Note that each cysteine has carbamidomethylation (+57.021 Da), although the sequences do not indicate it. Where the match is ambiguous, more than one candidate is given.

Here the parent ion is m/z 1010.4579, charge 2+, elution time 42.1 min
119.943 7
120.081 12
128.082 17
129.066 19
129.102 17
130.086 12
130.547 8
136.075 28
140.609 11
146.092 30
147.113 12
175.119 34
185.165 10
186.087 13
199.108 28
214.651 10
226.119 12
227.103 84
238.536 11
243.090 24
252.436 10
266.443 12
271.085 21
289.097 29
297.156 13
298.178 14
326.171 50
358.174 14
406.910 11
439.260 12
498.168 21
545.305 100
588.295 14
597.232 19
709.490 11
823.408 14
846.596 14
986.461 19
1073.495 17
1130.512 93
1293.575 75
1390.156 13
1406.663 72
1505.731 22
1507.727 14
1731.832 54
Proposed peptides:
1) QCPEVLYGSYYDGIAER [99%]
Modifications: only the fixed ones | Molecular formula: C89H130N22O30S | Theoretical neutral mass: 2018.9044 Da | Matched intensity: 69% | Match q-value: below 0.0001 | Precursor neutral mass: 2018.901 Da
Annotation:
mz,ion
136.075,Y immonium
175.119,y1
199.108,PE-CO internal
227.103,PE internal
271.085,b2-H2O
289.097,b2
326.171,PEV internal
358.174,y3-NH3
439.260,PEVL internal
498.168,b4-NH3
545.305,y5
597.232,b5-NH3
823.408,y7
986.461,y8
1073.495,y9
1130.512,y10
1293.575,y11
1406.663,y12
1505.731,y13
1731.832,y15

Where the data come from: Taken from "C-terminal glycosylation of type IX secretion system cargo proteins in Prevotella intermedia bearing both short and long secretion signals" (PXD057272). The sample was taken from Prevotella intermedia ATCC 25611 = DSM 20706. Experimental condition: strain: ATCC 25611; medium: brain-heart infusion and tryptic soy broth with hemin, vitamin K and cysteine; time: 24 h growth. Digestion enzyme: trypsin. Acquisition instrument: Orbitrap Fusion Lumos.